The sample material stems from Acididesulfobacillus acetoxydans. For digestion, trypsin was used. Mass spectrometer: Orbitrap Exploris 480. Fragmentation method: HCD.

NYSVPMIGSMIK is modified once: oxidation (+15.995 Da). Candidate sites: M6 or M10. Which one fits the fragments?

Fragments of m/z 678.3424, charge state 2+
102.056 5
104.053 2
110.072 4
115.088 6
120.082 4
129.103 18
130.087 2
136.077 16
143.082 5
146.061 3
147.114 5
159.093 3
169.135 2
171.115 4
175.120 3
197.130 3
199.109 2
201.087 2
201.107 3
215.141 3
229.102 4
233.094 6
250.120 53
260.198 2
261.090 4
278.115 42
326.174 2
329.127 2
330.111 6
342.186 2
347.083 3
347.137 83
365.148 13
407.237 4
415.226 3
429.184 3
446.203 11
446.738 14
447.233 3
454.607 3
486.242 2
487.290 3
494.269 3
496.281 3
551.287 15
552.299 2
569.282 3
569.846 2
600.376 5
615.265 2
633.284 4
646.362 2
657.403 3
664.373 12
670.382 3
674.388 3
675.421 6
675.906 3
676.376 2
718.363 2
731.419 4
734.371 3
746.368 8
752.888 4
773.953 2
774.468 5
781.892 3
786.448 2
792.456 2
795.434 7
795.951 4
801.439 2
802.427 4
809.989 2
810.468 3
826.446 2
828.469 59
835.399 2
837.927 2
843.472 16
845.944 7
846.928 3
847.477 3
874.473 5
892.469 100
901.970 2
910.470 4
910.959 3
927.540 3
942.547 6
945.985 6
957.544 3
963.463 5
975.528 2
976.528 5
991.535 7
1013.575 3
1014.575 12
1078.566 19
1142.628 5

Site assignment: M10 (NYSVPMIGSM[Oxidation]IK). M10 fits y3 at 407.237, y5 at 551.287 and y6 at 664.373; the alternative, M6, fails to.

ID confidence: 0.99
Peaks accounted for: [(104.053, "imm. M"), (129.103, "y1-H2O"), (130.087, "y1-NH3"), (136.077, "imm. Y"), (147.114, "y1"), (169.135, "internal-VP-CO"), (171.115, "internal-IG"), (197.130, "internal-VP"), (201.107, "internal-PM-CO"), (229.102, "internal-PM"), (250.120, "a2"), (260.198, "y2"), (261.090, "b2-NH3"), (278.115, "b2"), (342.186, "internal-PMI"), (347.137, "b3-H2O"), (365.148, "b3"), (407.237, "y3"), (446.203, "b4-H2O"), (446.738, "y8 2+"), (486.242, "internal-PMIGS"), (487.290, "y5-CH4SO"), (494.269, "y4"), (551.287, "y5"), (600.376, "y6-CH4SO"), (646.362, "y6-H2O"), (664.373, "y6"), (731.419, "y7-CH4SO"), (828.469, "y8-CH4SO"), (892.469, "y8"), (927.540, "y9-CH4SO"), (991.535, "y9"), (1014.575, "y10-CH4SO"), (1078.566, "y10")]